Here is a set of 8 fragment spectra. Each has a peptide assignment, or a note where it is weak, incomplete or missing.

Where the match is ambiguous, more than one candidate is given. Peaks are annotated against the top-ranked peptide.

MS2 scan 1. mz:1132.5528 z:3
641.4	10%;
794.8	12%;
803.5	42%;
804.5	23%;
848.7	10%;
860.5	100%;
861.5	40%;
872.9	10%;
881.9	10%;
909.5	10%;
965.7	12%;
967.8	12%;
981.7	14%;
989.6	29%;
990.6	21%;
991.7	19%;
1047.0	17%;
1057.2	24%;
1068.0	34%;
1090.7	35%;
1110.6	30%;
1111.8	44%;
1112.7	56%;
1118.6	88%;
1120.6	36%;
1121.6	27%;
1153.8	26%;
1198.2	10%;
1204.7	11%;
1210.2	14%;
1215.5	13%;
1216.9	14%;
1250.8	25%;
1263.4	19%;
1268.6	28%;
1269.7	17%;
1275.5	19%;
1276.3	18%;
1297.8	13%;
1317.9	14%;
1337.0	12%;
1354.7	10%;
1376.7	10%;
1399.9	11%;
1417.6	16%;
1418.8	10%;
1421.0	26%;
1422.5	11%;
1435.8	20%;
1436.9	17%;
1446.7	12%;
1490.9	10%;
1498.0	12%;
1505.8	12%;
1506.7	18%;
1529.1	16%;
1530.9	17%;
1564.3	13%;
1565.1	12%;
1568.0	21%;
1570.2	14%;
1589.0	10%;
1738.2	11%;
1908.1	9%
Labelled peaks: 860.5 (y8); 803.5 (y7); 861.5 (y8 iso1); 1090.7 (b9); 1068.0 (y19++); 989.6 (y9); 1268.6 (b22++); 1153.8 (y21++); 1057.2 (y28+++); 804.5 (y7 iso1); 990.6 (y9 iso1); 1435.8 (y12); 1275.5 (y23++); 1436.9 (y12 iso1); 1589.0 (b14)
Candidate peptides:
1. [Carbamyl]-ALLDFEDKDGDKVVAGDEWLFEGPGTYIPR | 0.25
2. ALLDFEDK[Carbamyl]DGDKVVAGDEWLFEGPGTYIPR | 0.05
The peaks do not settle the modification site.

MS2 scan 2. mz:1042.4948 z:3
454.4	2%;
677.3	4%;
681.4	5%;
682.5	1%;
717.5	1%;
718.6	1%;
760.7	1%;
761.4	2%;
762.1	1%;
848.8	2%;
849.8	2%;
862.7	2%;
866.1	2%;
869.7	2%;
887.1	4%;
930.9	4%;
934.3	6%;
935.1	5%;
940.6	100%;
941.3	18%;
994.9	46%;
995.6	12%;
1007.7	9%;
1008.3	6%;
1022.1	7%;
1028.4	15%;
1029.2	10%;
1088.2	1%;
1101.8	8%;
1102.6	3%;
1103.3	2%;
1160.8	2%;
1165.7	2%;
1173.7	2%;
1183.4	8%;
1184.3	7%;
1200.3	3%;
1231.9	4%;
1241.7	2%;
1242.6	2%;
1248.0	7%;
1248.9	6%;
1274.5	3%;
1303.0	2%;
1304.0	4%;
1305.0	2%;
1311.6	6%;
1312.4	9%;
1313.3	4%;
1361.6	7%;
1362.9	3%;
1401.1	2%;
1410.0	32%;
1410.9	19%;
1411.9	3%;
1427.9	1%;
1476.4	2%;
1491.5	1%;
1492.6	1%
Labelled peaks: 940.6 (y23+++); 994.9 (y24+++); 1410.0 (y23++); 1028.4 (y17++); 1183.4 (y19++)
Candidate peptides:
1. [Carbamyl]-TYPVQEYFLEDC[Carbamidomethyl]IQMTHFVPPPKDK | 0.85
Protein's organism: Homo sapiens

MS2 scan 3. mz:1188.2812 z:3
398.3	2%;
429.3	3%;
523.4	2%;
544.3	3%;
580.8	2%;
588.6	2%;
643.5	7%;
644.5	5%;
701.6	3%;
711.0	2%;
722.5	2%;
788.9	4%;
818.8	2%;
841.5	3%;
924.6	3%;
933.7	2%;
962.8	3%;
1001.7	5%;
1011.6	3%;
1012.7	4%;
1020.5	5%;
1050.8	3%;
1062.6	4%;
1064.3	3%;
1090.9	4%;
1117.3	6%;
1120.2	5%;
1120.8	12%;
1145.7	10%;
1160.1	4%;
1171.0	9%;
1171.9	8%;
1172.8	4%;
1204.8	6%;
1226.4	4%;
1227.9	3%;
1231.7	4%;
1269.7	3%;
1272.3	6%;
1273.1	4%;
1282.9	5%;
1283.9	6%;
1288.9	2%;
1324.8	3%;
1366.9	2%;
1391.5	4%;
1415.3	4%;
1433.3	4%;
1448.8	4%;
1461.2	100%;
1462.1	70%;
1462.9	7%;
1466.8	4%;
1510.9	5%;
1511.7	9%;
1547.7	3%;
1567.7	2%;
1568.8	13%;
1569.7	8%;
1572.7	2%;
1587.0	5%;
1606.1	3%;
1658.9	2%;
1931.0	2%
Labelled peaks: 1461.2 (y27++); 1171.0 (y22++); 643.5 (b6); 1283.9 (y24++); 1272.3 (b24++); 1204.8 (y11); 1120.2 (y21++); 1020.5 (y9); 1433.3 (b27-H2O++); 429.3 (b4); 544.3 (b5); 1324.8 (b12); 818.8 (y23+++)
Candidate peptides:
1. [Carbamyl]-SLNADVPEQLITPLVSLGHISMLAPDQFASPMK | 0.35

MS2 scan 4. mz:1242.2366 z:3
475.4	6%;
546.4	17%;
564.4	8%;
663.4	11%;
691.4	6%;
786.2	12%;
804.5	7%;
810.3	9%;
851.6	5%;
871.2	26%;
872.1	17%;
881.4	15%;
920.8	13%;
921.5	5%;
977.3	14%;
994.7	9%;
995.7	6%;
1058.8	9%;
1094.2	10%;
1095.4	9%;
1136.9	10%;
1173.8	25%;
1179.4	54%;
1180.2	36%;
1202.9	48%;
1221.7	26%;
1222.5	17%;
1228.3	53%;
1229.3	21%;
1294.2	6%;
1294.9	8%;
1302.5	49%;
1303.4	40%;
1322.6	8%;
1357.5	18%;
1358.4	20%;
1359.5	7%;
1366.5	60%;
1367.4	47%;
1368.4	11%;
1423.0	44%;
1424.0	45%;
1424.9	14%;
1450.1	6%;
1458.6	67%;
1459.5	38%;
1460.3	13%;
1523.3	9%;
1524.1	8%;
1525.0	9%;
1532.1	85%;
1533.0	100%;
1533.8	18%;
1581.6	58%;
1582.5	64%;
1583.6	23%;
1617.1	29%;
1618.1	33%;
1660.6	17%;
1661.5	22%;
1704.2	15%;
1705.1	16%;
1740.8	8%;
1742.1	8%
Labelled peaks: 1533.0 (y26++); 1581.6 (b26++); 1179.4 (b20++); 871.2 (y15++); 1221.7 (y10-H2O); 1357.5 (b23++); 1222.5 (y10-H2O iso1); 977.3 (y17++); 920.8 (y16++); 1740.8 (y15)
Candidate peptides:
1. [Carbamyl]-TWSELYRAFTRC[Carbamidomethyl]ASLVATAEENLC[Carbamidomethyl]C[Carbamidomethyl]EELSSK | 0.35

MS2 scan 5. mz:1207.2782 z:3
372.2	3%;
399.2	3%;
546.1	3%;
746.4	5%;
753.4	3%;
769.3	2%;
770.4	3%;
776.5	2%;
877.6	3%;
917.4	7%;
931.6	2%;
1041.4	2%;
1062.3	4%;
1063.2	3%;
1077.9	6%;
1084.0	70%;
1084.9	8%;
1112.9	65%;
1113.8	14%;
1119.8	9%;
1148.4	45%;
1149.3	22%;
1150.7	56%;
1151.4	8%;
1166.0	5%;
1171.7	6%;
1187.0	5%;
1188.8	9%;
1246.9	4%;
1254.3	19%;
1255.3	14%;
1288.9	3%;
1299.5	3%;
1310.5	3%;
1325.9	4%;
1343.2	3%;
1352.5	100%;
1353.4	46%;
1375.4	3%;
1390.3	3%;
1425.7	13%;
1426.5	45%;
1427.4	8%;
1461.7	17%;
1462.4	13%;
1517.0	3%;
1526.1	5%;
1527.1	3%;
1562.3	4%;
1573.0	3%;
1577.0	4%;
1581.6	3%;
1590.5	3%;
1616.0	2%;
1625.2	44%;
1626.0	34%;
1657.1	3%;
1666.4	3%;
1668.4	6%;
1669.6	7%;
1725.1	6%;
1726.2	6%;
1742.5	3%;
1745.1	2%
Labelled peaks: 1352.5 (y26++); 1084.0 (y31+++); 1112.9 (y32+++); 1150.7 (y33+++); 1148.4 (y22++); 1625.2 (y31++); 1254.3 (y24++); 1461.7 (y28++); 1425.7 (y27++); 1188.8 (y23-H2O++); 1119.8 (y21++); 917.4 (b8); 1725.1 (y33++); 1668.4 (y32++); 1526.1 (y29++); 1062.3 (y20++); 1325.9 (b12); 753.4 (b7-NH3); 877.6 (y8); 770.4 (b7); 1288.9 (y12); 372.2 (b3)
Candidate peptides:
1. [Carbamyl]-QLSPTEAFPVLVGDM[Oxidation]DNSGSLNAQVIHQLGPGLR | 0.35

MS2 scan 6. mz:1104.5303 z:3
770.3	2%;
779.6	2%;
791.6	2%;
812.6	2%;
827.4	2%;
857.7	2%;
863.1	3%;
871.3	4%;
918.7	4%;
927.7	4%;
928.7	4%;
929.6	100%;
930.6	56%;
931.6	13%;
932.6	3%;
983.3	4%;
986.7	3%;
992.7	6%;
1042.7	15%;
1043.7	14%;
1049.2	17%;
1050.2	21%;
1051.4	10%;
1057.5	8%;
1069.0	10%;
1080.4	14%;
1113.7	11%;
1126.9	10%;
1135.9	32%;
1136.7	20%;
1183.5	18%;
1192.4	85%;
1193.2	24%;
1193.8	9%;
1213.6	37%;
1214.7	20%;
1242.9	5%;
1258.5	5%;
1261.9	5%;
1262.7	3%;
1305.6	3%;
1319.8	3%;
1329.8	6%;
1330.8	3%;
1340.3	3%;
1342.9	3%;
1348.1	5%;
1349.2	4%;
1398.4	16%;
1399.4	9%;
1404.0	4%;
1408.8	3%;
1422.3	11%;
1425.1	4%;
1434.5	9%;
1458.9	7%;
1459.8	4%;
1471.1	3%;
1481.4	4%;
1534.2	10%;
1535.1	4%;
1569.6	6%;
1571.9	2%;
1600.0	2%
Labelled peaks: nothing assigned
Candidate peptides: no peptide assigned

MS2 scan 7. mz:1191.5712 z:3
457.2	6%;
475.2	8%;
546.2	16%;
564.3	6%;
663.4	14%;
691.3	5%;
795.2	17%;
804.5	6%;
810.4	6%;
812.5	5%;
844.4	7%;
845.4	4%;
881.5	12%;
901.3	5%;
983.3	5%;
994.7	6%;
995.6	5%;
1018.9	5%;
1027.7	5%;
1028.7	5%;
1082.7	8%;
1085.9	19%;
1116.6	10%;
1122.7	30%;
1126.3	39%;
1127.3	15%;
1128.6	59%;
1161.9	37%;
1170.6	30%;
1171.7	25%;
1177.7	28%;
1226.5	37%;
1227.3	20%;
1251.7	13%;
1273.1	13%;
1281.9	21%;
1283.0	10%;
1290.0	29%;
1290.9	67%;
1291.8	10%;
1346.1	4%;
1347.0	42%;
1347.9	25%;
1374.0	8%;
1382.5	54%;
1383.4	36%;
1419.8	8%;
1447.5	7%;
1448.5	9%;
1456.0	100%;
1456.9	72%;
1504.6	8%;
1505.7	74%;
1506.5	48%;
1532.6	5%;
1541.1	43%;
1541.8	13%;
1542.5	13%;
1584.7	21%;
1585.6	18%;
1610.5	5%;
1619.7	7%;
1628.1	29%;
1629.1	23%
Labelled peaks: 1456.0 (y26++); 1505.7 (y27++); 1128.6 (y31+++); 1382.5 (y25++); 1541.1 (y28++); 1347.0 (y24++); 1126.3 (y20++); 1226.5 (y22++); 1161.9 (y21++); 1122.7 (b10); 1628.1 (y30++); 1290.0 (y23++); 1584.7 (y29++); 1085.9 (y30+++); 795.2 (y14++); 546.2 (b5-H2O); 663.4 (b6); 1251.7 (b11); 881.5 (b8); 1082.7 (y19++); 475.2 (b4-H2O); 844.4 (y15++); 994.7 (b9); 810.4 (b7); 564.3 (b5); 995.6 (b9 iso1); 901.3 (y16++); 812.5 (y7)
Candidate peptides:
1. [Carbamyl]-FQSSAVM[Oxidation]ALQEASEAYLVGLFEDTNLC[Carbamidomethyl]AIHAK | 0.85

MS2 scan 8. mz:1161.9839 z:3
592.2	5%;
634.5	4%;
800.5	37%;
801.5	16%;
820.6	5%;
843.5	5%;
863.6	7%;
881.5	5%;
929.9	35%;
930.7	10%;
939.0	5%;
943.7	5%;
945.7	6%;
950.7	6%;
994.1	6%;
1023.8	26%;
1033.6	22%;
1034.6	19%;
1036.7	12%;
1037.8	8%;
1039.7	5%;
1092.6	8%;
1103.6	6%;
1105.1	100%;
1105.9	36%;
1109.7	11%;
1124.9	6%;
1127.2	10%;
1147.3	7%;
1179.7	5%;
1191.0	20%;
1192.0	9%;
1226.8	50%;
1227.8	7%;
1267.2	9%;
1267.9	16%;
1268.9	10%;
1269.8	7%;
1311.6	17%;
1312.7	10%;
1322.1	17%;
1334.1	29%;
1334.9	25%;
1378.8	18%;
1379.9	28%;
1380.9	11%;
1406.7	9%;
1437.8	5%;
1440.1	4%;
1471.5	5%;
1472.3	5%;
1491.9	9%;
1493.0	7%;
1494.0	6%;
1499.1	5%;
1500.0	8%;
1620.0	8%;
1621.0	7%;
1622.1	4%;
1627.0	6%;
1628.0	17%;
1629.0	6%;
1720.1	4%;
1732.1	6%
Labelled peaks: 1105.1 (y33+++); 800.5 (y7); 929.9 (y18++); 1334.1 (b27-H2O++); 1033.6 (b10); 1191.0 (y23++); 1311.6 (y26++); 801.5 (y7 iso1); 1267.9 (y12); 1268.9 (y12 iso1); 863.6 (b8); 1627.0 (b16); 1437.8 (y14); 1471.5 (y30-H2O++); 1499.1 (b15); 634.5 (y12++)
Candidate peptides:
1. [Carbamyl]-EPVRAPAVAVAPTPVQPPIIVAPVATVPAMPQEK | 0.35

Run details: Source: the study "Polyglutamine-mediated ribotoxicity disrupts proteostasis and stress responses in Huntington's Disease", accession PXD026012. Species in the dataset: Homo sapiens and Mus musculus. Digestion: trypsin. Low-resolution MS/MS; allow 0.5 m/z on fragment masses.